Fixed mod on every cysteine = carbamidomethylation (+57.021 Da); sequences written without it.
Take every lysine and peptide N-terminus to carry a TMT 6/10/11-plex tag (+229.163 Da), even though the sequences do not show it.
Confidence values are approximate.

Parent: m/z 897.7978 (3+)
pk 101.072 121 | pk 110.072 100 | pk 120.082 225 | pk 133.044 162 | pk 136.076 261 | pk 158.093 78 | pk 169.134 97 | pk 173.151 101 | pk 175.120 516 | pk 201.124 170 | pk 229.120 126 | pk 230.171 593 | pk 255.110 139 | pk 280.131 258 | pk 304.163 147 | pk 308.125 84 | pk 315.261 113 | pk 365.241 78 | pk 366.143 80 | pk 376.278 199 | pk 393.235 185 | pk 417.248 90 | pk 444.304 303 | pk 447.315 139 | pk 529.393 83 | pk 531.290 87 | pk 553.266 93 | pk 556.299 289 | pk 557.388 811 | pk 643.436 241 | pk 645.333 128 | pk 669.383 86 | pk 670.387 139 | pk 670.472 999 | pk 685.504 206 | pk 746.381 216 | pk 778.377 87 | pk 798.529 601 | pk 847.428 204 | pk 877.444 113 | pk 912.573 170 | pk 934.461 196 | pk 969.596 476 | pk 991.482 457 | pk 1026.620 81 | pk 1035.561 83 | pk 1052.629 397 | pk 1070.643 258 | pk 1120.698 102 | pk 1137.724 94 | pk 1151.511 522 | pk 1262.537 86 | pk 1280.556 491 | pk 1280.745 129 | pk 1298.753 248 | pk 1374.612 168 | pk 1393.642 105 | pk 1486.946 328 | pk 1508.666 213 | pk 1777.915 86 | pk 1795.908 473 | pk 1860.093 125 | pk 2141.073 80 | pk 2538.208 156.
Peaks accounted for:
y1 175.120
y2 304.163
y3 417.248
y4 531.290
y5 645.333
y6 746.381
y7 847.428
y8 934.461
y9 991.482
y10 1151.511
y11 1280.556
y12 1393.642
y13 1508.666
b2 444.304
b3 557.388
b4 670.472
b5 798.529
b6 912.573
b7 969.596
b8 1070.643
b10 1298.753
y1-17 158.093
y11-18 1262.537
b8-18 1052.629
b10-18 1280.745
a1 315.261
a3 529.393
internal ID-28 201.124
internal ID 229.120
immonium Q 101.072
immonium C(cam) 133.044
cleaved tag 230.171
Proposed peptide: ITLLQNGTIDIECGSTTNNLER
Probability correct: 0.99
Also possible: none found
PTMs: only the fixed ones
Chemical formula: C109[13C]4H192N31[15N]O41S
Calculated monoisotopic mass: 2690.3748 Da
Mass error: -1.2 ppm
Intensity explained: 65%
Cleavages seen: 20 of 21
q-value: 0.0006
From protein: ABC-type transporter, periplasmic component: PAAT family (H16_A0472, Q0KEE9)
Residues whose order the peaks leave open: I1-T2

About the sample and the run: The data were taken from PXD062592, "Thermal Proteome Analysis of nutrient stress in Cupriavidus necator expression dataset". Source organism: Cupriavidus necator H16. Sample details: strain: H16; material: cells. Digestion was done with trypsin. Spectrometer: Q Exactive. Peaks come from MaxQuant's processed lists, in which most multiply charged fragments are given as 1+.